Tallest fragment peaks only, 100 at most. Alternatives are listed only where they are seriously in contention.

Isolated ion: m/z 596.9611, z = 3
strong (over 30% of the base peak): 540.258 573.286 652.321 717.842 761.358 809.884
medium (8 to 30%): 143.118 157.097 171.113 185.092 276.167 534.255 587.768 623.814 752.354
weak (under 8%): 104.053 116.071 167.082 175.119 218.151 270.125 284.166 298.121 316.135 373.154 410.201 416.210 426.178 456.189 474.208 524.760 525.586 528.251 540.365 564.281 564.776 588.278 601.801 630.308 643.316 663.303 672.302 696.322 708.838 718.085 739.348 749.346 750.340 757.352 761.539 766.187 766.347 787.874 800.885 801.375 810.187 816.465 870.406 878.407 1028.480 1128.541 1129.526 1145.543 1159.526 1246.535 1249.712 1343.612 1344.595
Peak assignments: 175.119 -> y1, 276.167 -> y2, 524.760 -> y10²⁺, 573.286 -> y11²⁺, 623.814 -> y12²⁺, 652.321 -> y13²⁺, 717.842 -> y14²⁺, 761.358 -> y15²⁺, 809.884 -> y16²⁺, 540.258 -> y16³⁺, 171.113 -> b2, 757.352 -> b16²⁺, 1128.541 -> y11-NH3, 564.281 -> y11-H2O²⁺, 564.776 -> y11-NH3²⁺, 643.316 -> y13-H2O²⁺, 708.838 -> y14-H2O²⁺, 752.354 -> y15-H2O²⁺, 800.885 -> y16-H2O²⁺, 801.375 -> y16-NH3²⁺, 143.118 -> a2, 157.097 -> PS-CO internal, 167.082 -> PS-H2O internal, 185.092 -> PS internal, 298.121 -> PSM-H2O internal, 316.135 -> PSM internal, 373.154 -> PSMG internal, 104.053 -> immonium M
Top hit: AVPSMGTPTTGGNRGETR
Estimated probability: 99%
Next best: n/a
Modifications: none; Theoretical neutral mass: 1787.8584 Da; Organism: Cellulophaga lytica; Observed mass: 1787.861 Da; Order not fixed by the main ion series: A1-V2, T9-E16

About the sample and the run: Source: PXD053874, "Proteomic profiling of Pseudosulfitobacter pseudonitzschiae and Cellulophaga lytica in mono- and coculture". Species in the dataset: Cellulophaga lytica and Pseudosulfitobacter pseudonitzschiae. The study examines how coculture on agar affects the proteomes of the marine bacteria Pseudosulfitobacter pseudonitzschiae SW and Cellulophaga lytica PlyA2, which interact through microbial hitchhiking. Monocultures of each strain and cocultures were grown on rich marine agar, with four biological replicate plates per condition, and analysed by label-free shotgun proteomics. Experimental condition: material: cells from agar colonies; medium: RMAR agar (1.2% agar). Protein digestion was performed with trypsin. The spectra come from Orbitrap Exploris 480, and fragmentation was by HCD.